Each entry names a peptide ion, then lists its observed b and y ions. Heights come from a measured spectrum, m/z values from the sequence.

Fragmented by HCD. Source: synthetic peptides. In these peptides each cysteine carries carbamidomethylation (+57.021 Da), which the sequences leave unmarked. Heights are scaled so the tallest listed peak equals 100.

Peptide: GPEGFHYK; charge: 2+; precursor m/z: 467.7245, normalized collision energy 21
mz[147.113]=29 [y1]
mz[155.081]=67 [b2]
mz[284.124]=44 [b3]
mz[310.176]=35 [y2]
mz[341.146]=10 [b4]
mz[390.687]=14 [y6++]
mz[439.214]=77 [y7++]
mz[447.235]=18 [y3]
mz[488.214]=6 [b5]
mz[594.303]=17 [y4]
mz[625.273]=29 [b6]
mz[651.325]=100 [y5]
mz[780.367]=81 [y6]
mz[788.336]=20 [b7]

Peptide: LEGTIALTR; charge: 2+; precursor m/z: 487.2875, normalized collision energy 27
mz[175.119]=2 [y1]
mz[243.134]=36 [b2]
mz[276.167]=4 [y2]
mz[287.190]=1 [y5++]
mz[300.155]=4 [b3]
mz[389.251]=7 [y3]
mz[401.203]=4 [b4]
mz[430.745]=1 [y8++]
mz[460.288]=23 [y4]
mz[514.287]=1 [b5]
mz[573.372]=17 [y5]
mz[585.324]=1 [b6]
mz[674.420]=7 [y6]
mz[731.441]=100 [y7]
mz[860.484]=22 [y8]

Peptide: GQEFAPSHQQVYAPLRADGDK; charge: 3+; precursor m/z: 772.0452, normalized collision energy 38
mz[147.113]=15 [y1]
mz[186.087]=100 [b2]
mz[315.130]=39 [b3]
mz[319.161]=14 [y3]
mz[434.188]=4 [y4]
mz[436.235]=6 [y8++]
mz[471.754]=4 [y9++]
mz[505.225]=7 [y5]
mz[661.326]=5 [y6]
mz[774.410]=3 [y7]
mz[799.408]=8 [y14++]
mz[827.405]=3 [b15++]
mz[842.924]=6 [y15++]
mz[871.463]=42 [y8]
mz[891.450]=9 [y16++]
mz[926.969]=4 [y17++]
mz[942.500]=28 [y9]
mz[1105.564]=44 [y10]
mz[1204.632]=21 [y11]
mz[1332.691]=22 [y12]
mz[1460.749]=13 [y13]
mz[1684.840]=3 [y15]

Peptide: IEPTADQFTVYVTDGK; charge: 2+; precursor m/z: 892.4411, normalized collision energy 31
mz[147.113]=3 [y1]
mz[204.134]=23 [y2]
mz[243.134]=22 [b2]
mz[319.161]=15 [y3]
mz[420.209]=43 [y4]
mz[512.271]=2 [b5]
mz[519.277]=21 [y5]
mz[627.298]=1 [b6]
mz[672.328]=1 [y12++]
mz[682.341]=41 [y6]
mz[722.851]=2 [y13++]
mz[755.357]=3 [b7]
mz[771.378]=100 [y14++]
mz[781.409]=16 [y7]
mz[835.899]=1 [y15++]
mz[882.457]=32 [y8]
mz[902.425]=1 [b8]
mz[1029.525]=31 [y9]
mz[1157.584]=14 [y10]
mz[1272.611]=21 [y11]
mz[1343.648]=25 [y12]
mz[1444.695]=14 [y13]
mz[1541.748]=16 [y14]

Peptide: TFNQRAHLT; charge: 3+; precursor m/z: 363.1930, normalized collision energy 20
mz[120.066]=9 [y1]
mz[221.126]=56 [y4++]
mz[233.150]=9 [y2]
mz[249.123]=7 [b2]
mz[363.206]=100 [y6++]
mz[370.208]=2 [y3]
mz[420.228]=81 [y7++]
mz[428.215]=20 [b7++]
mz[484.757]=17 [b8++]
mz[493.762]=94 [y8++]
mz[725.405]=3 [y6]
mz[855.422]=3 [b7]

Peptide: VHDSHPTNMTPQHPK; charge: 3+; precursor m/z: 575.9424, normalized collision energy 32
mz[147.113]=10 [y1]
mz[237.135]=68 [b2]
mz[244.166]=100 [y2]
mz[288.630]=6 [b5++]
mz[303.672]=15 [y5++]
mz[352.162]=15 [b3]
mz[381.224]=19 [y3]
mz[387.680]=8 [b7++]
mz[439.194]=9 [b4]
mz[444.702]=25 [b8++]
mz[510.222]=11 [b9++]
mz[560.746]=11 [b10++]
mz[575.787]=38 [y10++]
mz[606.336]=85 [y5]
mz[673.301]=7 [b12++]
mz[707.383]=23 [y6]
mz[745.346]=33 [y13++]
mz[838.424]=22 [y7]
mz[952.467]=26 [y8]
mz[1053.515]=10 [y9]
mz[1150.567]=21 [y10]
mz[1345.595]=8 [b12]

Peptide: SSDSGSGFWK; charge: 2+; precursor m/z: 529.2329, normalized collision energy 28
mz[147.113]=11 [y1]
mz[175.071]=51 [b2]
mz[290.098]=15 [b3]
mz[333.192]=21 [y2]
mz[377.130]=7 [b4]
mz[384.687]=2 [y7++]
mz[434.152]=1 [b5]
mz[442.201]=1 [y8++]
mz[480.261]=4 [y3]
mz[485.717]=2 [y9++]
mz[521.184]=1 [b6]
mz[537.282]=13 [y4]
mz[624.314]=15 [y5]
mz[681.336]=52 [y6]
mz[725.274]=1 [b8]
mz[768.367]=71 [y7]
mz[883.394]=100 [y8]
mz[911.353]=1 [b9]
mz[970.427]=12 [y9]

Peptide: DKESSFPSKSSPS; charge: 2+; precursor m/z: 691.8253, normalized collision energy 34
mz[106.050]=1 [y1]
mz[203.103]=100 [y2]
mz[244.129]=26 [b2]
mz[290.135]=12 [y3]
mz[345.177]=5 [y7++]
mz[373.172]=35 [b3]
mz[377.167]=1 [y4]
mz[396.182]=1 [b7++]
mz[460.204]=8 [b4]
mz[505.262]=10 [y5]
mz[547.236]=6 [b5]
mz[590.778]=3 [b11++]
mz[592.294]=7 [y6]
mz[634.312]=17 [y12++]
mz[639.304]=3 [b12++]
mz[689.346]=68 [y7]
mz[694.304]=17 [b6]
mz[791.357]=2 [b7]
mz[836.415]=16 [y8]
mz[878.389]=3 [b8]
mz[923.447]=9 [y9]
mz[1006.484]=4 [b9]
mz[1010.479]=18 [y10]
mz[1093.516]=3 [b10]
mz[1139.521]=13 [y11]
mz[1180.548]=16 [b11]